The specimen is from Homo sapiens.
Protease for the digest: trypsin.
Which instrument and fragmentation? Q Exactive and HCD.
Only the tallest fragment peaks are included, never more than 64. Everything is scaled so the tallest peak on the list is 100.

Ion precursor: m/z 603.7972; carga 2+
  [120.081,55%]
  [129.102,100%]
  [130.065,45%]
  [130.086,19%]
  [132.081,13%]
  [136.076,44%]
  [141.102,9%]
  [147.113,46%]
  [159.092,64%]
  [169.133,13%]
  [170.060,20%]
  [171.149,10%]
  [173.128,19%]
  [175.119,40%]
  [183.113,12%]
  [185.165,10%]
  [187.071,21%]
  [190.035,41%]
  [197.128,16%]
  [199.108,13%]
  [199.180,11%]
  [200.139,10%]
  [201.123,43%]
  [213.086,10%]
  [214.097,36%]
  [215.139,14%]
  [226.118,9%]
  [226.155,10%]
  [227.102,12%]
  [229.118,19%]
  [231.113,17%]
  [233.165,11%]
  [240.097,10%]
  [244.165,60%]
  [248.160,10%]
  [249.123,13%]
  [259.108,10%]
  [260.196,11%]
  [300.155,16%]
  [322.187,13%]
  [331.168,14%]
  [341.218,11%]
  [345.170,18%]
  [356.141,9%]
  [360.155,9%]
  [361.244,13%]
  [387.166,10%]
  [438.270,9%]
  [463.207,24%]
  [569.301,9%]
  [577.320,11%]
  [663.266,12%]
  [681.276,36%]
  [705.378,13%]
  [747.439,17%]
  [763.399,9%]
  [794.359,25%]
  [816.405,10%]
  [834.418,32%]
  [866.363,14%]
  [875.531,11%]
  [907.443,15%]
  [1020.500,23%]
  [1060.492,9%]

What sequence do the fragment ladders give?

Precursor m/z 603.7972, charge 2+, neutral mass 1205.580 Da.

y ions: C-terminus first, starting mass water plus a proton (19.018):
y1 147.113: +128.095 = K
y2 248.160: +101.047 = T
y3 361.244: +113.084 = L/I
y5 577.320: +216.076 = maybe C + L/I, or D + T, or E + S; order not shown
y6 705.378: +128.058 = Q
y7 834.418: +129.040 = E
y8 1020.500: +186.082 = W
Delta (MH+ - last y): 186.09 = W

Combined: WWEQ(216.076 Da)LTK. These steps give only the mass of each gap. L = Leu or Ile.

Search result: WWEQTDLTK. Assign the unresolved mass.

216.076: TD, 216.075 by calculation
The peptide's calculated mass is 1205.572 Da.

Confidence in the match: 0.90
Assigned peaks: 147.113 is y1, 248.160 is y2, 361.244 is y3, 577.320 is y5, 705.378 is y6, 834.418 is y7, 1020.500 is y8, 129.102 is y1-H2O, 130.086 is y1-NH3, 816.405 is y7-H2O, 345.170 is a2, 159.092 is W immonium